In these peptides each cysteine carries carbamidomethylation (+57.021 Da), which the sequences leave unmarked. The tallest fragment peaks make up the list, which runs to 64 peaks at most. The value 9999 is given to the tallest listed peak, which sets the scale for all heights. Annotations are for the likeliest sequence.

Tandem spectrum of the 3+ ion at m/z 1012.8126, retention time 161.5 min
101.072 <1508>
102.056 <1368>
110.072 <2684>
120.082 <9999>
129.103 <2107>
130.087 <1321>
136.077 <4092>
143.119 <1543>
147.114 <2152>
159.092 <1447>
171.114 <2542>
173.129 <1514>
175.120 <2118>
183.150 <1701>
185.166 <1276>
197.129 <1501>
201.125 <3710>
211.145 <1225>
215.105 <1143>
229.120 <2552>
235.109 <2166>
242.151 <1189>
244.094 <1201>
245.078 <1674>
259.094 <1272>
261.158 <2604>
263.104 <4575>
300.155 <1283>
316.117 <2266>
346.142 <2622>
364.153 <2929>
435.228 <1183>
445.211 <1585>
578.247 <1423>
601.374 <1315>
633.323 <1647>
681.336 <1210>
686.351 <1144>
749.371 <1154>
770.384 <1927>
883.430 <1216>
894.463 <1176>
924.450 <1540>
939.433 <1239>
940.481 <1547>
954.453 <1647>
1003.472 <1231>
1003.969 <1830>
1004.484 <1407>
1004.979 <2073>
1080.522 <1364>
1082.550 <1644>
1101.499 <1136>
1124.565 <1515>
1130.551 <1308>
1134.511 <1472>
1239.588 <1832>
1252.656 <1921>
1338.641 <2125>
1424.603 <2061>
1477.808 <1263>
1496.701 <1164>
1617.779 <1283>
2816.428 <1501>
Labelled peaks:
| m/z | ion |
|---|---|
| 147.114 | y1+ |
| 261.158 | y2+ |
| 633.323 | y6+ |
| 770.384 | y7+ |
| 940.481 | y9+ |
| 1082.550 | y11+ |
| 1252.656 | y13+ |
| 1617.779 | y16+ |
| 1080.522 | y21++ |
| 263.104 | b2+ |
| 364.153 | b3+ |
| 578.247 | b5+ |
| 129.103 | y1-H2O+ |
| 130.087 | y1-NH3+ |
| 346.142 | b3-H2O+ |
| 445.211 | b4-H2O+ |
| 1101.499 | b10-H2O+ |
| 235.109 | a2+ |
| 143.119 | int(AV-CO) |
| 171.114 | int(AV) |
| 173.129 | int(TV-CO) |
| 201.125 | int(TV) |
| 215.105 | int(VD) |
| 229.120 | int(VE) |
| 242.151 | int(GLA) |
| 245.078 | int(DE) |
| 300.155 | int(EAV) |
| 316.117 | int(DEA) |
| 102.056 | E immonium |
| 110.072 | H immonium |
| 120.082 | F immonium |
| 136.077 | Y immonium |
Peptide call: FDTVDEAVELANDSDYGLAAGIHSADVNK
Confidence: high
Modifications: none
Molecular formula: C130H198N34O50
Theoretical neutral mass: 3035.3996 Da
Error: +5.4 ppm
Backbone bonds with an ion: 12 of 28
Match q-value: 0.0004
Residues the ladder does not order: F1-D2, V4-D5, E6-V8, E9-D13, S14-Y16, G17-L18, G21-I22, S24-V27

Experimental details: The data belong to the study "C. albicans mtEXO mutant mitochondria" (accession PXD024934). The sample was obtained from Candida albicans. The sample was digested using trypsin. The measurements used LTQ Orbitrap Elite as the mass spectrometer and HCD for fragmentation.